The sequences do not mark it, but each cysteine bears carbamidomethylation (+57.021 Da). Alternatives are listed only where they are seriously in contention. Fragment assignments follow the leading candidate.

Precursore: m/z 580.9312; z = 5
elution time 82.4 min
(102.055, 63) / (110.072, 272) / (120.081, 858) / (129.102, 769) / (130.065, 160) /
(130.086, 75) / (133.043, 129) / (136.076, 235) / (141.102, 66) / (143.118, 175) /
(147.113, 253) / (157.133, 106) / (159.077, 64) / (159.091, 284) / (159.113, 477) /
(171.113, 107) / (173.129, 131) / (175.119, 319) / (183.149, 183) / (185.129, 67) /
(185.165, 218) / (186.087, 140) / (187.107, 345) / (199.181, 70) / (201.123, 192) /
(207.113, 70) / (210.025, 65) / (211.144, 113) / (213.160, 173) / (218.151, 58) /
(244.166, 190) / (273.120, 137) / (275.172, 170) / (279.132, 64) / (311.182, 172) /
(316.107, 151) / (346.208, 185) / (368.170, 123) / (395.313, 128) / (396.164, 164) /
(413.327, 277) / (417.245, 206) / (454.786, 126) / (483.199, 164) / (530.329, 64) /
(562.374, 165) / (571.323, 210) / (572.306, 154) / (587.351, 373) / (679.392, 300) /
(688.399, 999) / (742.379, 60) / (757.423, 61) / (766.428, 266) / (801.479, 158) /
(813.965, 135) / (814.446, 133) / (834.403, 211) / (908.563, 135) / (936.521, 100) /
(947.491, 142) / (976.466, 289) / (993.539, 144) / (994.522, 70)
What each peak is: 147.113 [y1], 218.151 [y2], 275.172 [y3], 346.208 [y4], 417.245 [y5], 530.329 [y6], 587.351 [y7], 688.399 [y8], 801.479 [y9], 757.423 [b13^2+], 813.965 [b14^2+], 936.521 [b17^2+], 993.539 [b18^2+], 129.102 [y1-H2O], 130.086 [y1-NH3], 201.123 [y2-NH3], 273.120 [int TGN], 102.055 [Imm-E], 120.081 [Imm-F]
Proposed peptide: KILESDRKEPLFGISTGNLITGLAAGAK selected as M+1 (probable)
PTMs: none; Calculated monoisotopic mass: 2898.6179 Da; Intensity explained: 39%; Cleavages seen: 13 of 27; Protein: Carbamoyl-phosphate synthase [ammonia], mitochondrial (CPS1, P31327); Residues: 280-307; Species: Homo sapiens; Order not shown by the fragments: K1-G13, S15-G17

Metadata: Species of origin: Homo sapiens. Sample conditions: material: colon tissue; method: LC-MS/MS, Q Exactive HF. For digestion, trypsin was used. The peptide ions were fragmented by HCD.